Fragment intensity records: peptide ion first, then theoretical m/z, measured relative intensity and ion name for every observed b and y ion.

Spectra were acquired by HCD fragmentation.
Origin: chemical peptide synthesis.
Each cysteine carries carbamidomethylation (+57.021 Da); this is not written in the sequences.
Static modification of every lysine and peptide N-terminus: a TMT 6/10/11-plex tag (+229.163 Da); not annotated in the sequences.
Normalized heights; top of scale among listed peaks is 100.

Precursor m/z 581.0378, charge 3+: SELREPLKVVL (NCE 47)
[446.245,100] "b2"
[358.219,49] "b4^2"
[559.329,38] "b3"
[317.202,28] "b1"
[231.170,17] "y2"
[1054.609,13] "b7"
[422.740,12] "b5^2"
[687.497,11] "y4"
[527.808,10] "b7^2"
[897.633,10] "y6"
[648.434,8] "y9^2"
[712.956,5] "y10^2"
[715.430,5] "b4"
[132.102,4] "y1"
[800.581,3] "y5"
[844.473,3] "b5"
[706.437,2] "b8^2"

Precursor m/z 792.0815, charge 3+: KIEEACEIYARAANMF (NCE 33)
[659.857,100] "b7^2"
[716.400,53] "b8^2"
[479.802,48] "b4^2"
[943.445,35] "y8"
[415.281,32] "b3^2"
[595.336,30] "b6^2"
[1039.559,27] "b14^2"
[515.321,25] "b5^2"
[797.931,21] "b9^2"
[1056.530,18] "y9"
[780.382,16] "y7"
[166.086,15] "y1"
[294.218,14] "b1^2"
[350.760,12] "b2^2"
[1185.572,11] "y10"
[1416.640,10] "y12"
[1345.603,9] "y11"
[833.450,8] "b10^2"
[297.127,7] "y2"
[587.428,7] "b1"
[1105.079,5] "b15^2"
[1318.708,5] "b7"
[829.555,4] "b3"
[947.019,4] "b12^2"
[958.597,4] "b4"
[982.537,4] "b13^2"
[1029.635,4] "b5"
[1545.682,4] "y13"
[1674.725,3] "y14"

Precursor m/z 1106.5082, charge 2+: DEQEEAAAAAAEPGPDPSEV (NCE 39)
[860.383,100] "b5"
[431.214,98] "y4"
[1002.458,98] "b7"
[931.421,91] "b6"
[797.368,84] "y8"
[1073.495,81] "b8"
[1144.532,57] "b9"
[731.341,48] "b4"
[345.197,43] "b1"
[474.240,40] "b2"
[602.298,32] "b3"
[1215.569,27] "b10"
[1286.606,19] "b11"
[643.293,18] "y6"
[334.161,13] "y3"
[700.315,11] "y7"
[1415.649,10] "b12"
[247.129,6] "y2"

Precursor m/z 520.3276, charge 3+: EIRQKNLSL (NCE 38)
[600.885,100] "y8^2"
[359.213,59] "b1"
[472.297,33] "b2"
[219.134,31] "y2"
[544.343,22] "y7^2"
[314.703,18] "b3^2"
[132.102,14] "y1"
[628.398,10] "b3"
[614.382,8] "b6^2"
[670.924,8] "b7^2"
[803.519,6] "y5"
[931.577,6] "y6"
[557.361,4] "b5^2"

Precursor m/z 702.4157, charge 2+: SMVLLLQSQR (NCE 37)
[660.395,100] "b4"
[773.479,90] "b5"
[547.311,65] "b3"
[175.119,48] "y1"
[448.243,45] "b2"
[317.202,38] "b1"
[886.563,38] "b6"
[857.520,33] "y7"
[956.589,26] "y8"
[1087.629,26] "y9"
[744.436,22] "y6"
[631.352,16] "y5"
[518.268,12] "y4"
[1014.622,12] "b7"
[390.210,8] "y3"
[303.178,7] "y2"
[1101.654,4] "b8"
[544.318,2] "y9^2"

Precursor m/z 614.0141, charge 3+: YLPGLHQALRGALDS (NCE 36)
[773.476,100] "b5"
[660.392,81] "b4"
[506.318,70] "b2"
[930.500,58] "y9"
[802.442,56] "y8"
[455.771,33] "b6^2"
[534.283,33] "y10^2"
[519.800,28] "b7^2"
[393.234,27] "b1"
[753.941,19] "b12^2"
[731.405,17] "y7"
[555.319,15] "b8^2"
[221.077,14] "y2"
[106.050,11] "y1"
[810.483,9] "b13^2"
[1067.559,9] "y10"
[667.862,8] "y13^2"
[867.996,8] "b14^2"
[618.321,6] "y6"
[910.535,5] "b6"
[603.370,3] "b3"
[611.861,3] "b9^2"
[619.336,3] "y12^2"
[689.911,3] "b10^2"
[718.422,2] "b11^2"
[724.404,2] "y14^2"
[1237.665,2] "y12"
[334.161,1] "y3"

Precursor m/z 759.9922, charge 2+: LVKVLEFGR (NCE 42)
[343.254,100] "b1"
[379.209,91] "y3"
[175.119,56] "y1"
[442.323,45] "b2"
[570.891,41] "b6^2"
[506.370,36] "b5^2"
[799.581,29] "b3"
[449.828,25] "b4^2"
[621.336,17] "y5"
[898.649,16] "b4"
[508.251,15] "y4"
[232.140,14] "y2"
[1176.730,13] "y8"
[1077.662,12] "y7"
[720.404,11] "y6"
[1011.733,11] "b5"
[672.936,10] "b8^2"
[1140.776,10] "b6"
[588.869,9] "y8^2"
[539.335,4] "y7^2"

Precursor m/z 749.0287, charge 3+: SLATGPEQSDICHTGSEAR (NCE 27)
[659.393,100] "b5"
[246.156,98] "y2"
[917.389,79] "y8"
[620.300,78] "y6"
[757.359,73] "y7"
[515.740,66] "y9^2"
[501.323,60] "b3"
[519.252,57] "y5"
[459.198,53] "y8^2"
[1000.465,51] "b17^2"
[602.371,49] "b4"
[885.488,49] "b7"
[379.183,40] "y7^2"
[1215.605,40] "b10"
[813.393,34] "b13^2"
[863.917,31] "b14^2"
[616.770,25] "y11^2"
[1232.532,24] "y11"
[175.119,22] "y1"
[680.799,21] "y12^2"
[573.254,19] "y10^2"
[793.847,19] "y14^2"
[1030.474,19] "y9"
[1145.500,18] "y10"
[430.286,17] "b2"
[1013.547,16] "b8"
[822.358,15] "y15^2"
[1035.984,13] "b18^2"
[1328.690,12] "b11"
[892.428,10] "b15^2"
[317.202,9] "b1"
[462.231,8] "y4"
[908.400,8] "y17^2"
[935.944,8] "b16^2"
[1488.720,8] "b12"
[375.199,6] "y3"
[872.881,6] "y16^2"
[1100.578,6] "b9"
[1360.591,5] "y12"
[964.942,4] "y18^2"

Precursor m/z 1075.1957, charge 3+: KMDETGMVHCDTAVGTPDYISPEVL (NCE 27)
[457.266,100] "y4"
[1096.531,71] "b16^2"
[1017.497,69] "b14^2"
[1340.645,53] "b20^2"
[1384.161,50] "b21^2"
[544.298,40] "y5"
[1284.103,33] "b19^2"
[1202.571,32] "b18^2"
[967.962,30] "b13^2"
[1046.007,18] "b15^2"
[1032.525,17] "y9"
[881.920,16] "b11^2"
[744.391,10] "b9^2"
[231.170,9] "y2"
[932.444,8] "b12^2"
[675.862,5] "b8^2"
[1190.594,5] "y11"
[417.251,4] "b3^2"
[657.382,4] "y6"
[824.406,4] "b10^2"
[1350.716,4] "b8"
[962.538,3] "b4"
[132.102,2] "y1"
[360.213,2] "y3"
[1289.662,2] "y12"
[1497.208,2] "b23^2"

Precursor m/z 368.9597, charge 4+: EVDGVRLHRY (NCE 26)
[450.762,100] "y7^2"
[359.213,73] "b1"
[508.275,71] "y8^2"
[458.281,26] "b2"
[300.844,12] "y7^3"
[422.251,7] "y6^2"
[573.308,7] "b3"
[372.717,6] "y5^2"
[475.241,6] "y3"
[338.182,4] "y2"
[588.325,4] "y4"
[339.186,3] "y8^3"
[443.253,2] "b6^2"
[557.809,2] "y9^2"
[630.330,2] "b4"